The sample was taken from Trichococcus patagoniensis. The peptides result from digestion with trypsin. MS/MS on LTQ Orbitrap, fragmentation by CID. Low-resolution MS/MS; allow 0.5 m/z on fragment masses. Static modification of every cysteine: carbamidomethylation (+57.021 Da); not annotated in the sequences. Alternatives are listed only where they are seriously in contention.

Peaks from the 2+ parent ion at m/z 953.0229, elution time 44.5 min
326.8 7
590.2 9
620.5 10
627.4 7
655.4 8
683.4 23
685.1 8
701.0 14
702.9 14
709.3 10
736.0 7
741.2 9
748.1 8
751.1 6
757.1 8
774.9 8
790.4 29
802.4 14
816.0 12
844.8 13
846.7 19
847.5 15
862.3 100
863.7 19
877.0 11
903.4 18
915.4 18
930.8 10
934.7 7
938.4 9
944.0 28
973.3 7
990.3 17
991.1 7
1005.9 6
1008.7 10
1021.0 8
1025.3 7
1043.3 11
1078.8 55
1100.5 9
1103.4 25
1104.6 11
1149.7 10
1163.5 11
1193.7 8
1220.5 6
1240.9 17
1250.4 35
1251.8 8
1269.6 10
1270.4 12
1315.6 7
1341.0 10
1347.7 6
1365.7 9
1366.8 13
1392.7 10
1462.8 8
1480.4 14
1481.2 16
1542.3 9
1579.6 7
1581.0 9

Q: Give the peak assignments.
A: 590.2 = y5 | 627.4 = a6 | 655.4 = b6 | 683.4 = y13^2+ | 748.1 = y7 | 790.4 = y15^2+ | 802.4 = b7 | 862.3 = y9 | 903.4 = y17^2+ | 915.4 = b8 | 944.0 = prec-H2O^2+ | 973.3 = y10-NH3 | 990.3 = y10 | 1025.3 = b9-H2O | 1043.3 = b9 | 1100.5 = b10 | 1103.4 = y11 | 1104.6 = y11 isotope | 1250.4 = y12 | 1315.6 = b13 | 1347.7 = y13-H2O | 1365.7 = y13 | 1480.4 = y14 | 1579.6 = y15

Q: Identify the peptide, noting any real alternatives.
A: VLIVDDFLKGGGTINGMR - 99%